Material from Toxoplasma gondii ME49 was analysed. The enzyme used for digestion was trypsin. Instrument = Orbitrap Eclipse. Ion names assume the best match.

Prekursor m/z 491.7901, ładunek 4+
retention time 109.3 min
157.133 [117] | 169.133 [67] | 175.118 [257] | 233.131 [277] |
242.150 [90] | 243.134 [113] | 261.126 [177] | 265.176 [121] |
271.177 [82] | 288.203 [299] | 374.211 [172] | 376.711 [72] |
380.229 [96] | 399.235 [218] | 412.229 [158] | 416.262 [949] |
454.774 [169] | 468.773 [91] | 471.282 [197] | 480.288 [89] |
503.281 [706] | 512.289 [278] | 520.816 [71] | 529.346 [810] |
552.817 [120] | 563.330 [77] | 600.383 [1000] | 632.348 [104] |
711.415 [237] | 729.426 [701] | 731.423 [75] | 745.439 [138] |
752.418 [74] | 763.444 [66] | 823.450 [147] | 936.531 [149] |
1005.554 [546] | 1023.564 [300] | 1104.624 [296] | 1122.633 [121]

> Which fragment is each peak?
175.118 y1, 288.203 y2, 416.262 y3, 529.346 y4, 265.176 y4 2+, 600.383 y5, 729.426 y6, 261.126 b2, 374.211 b3, 752.418 b6, 376.711 b6 2+, 823.450 b7, 412.229 b7 2+, 936.531 b8, 468.773 b8 2+, 1023.564 b9, 512.289 b9 2+, 1122.633 b10, 271.177 y2-NH3, 399.235 y3-NH3, 711.415 y6-H2O, 1005.554 b9-H2O, 503.281 b9-H2O 2+, 1104.624 b10-H2O, 552.817 b10-H2O 2+, 233.131 a2, 242.150 int(IQ), 243.134 int(LE)

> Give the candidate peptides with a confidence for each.
M(+15.99)LIQLHALSVLEALQLR
Reliability: secure, 99%

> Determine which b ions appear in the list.
b2, b3, b6, b7, b8, b9 and b10.

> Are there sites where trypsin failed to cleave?
No missed sites.